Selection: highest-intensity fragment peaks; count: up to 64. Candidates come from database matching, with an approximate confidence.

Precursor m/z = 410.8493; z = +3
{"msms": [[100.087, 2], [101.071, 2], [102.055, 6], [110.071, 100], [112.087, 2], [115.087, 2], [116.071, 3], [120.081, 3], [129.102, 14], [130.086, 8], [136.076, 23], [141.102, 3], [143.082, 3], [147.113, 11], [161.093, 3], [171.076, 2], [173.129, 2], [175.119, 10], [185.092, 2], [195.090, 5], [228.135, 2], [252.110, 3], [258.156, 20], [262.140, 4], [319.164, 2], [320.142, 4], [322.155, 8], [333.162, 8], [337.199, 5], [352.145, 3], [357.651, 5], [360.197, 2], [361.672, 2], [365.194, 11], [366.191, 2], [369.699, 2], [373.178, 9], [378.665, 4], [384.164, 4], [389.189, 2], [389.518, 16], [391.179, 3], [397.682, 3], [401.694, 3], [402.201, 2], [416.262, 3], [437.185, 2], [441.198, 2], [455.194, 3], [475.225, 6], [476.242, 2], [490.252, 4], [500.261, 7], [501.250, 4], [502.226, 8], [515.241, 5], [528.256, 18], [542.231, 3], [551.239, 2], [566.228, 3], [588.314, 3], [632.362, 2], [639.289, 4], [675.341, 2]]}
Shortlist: {"HGGLYHEN[+0.9840]M[+15.9949]R": "99%"}
Calculated mass: 1229.5248 Da
Mass error: +1.1 ppm
Intensity explained: 65%
Protein: Complement factor H (CFH, P08603)
Taxon: Homo sapiens
Fragment annotation: 102.055 is imm E, 110.071 is imm H, 112.087 is imm R-NH3, 136.076 is imm Y, 175.119 is y1, 195.090 is b2, 228.135 is internal-GGL, 252.110 is b3, 258.156 is y2-CH4SO, 322.155 is y2, 333.162 is b6++, 337.199 is a4, 352.145 is y5++, 365.194 is b4, 389.518 is precursor-CH4SO+++, 397.682 is b7++, 437.185 is y3, 455.194 is b8++, 500.261 is a5, 502.226 is y4-CH4SO, 528.256 is b5, 566.228 is y4, 639.289 is y5-CH4SO

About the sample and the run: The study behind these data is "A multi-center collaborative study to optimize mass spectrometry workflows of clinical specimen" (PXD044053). Sample origin: Homo sapiens. The protease used was trypsin. Dissociation method: HCD.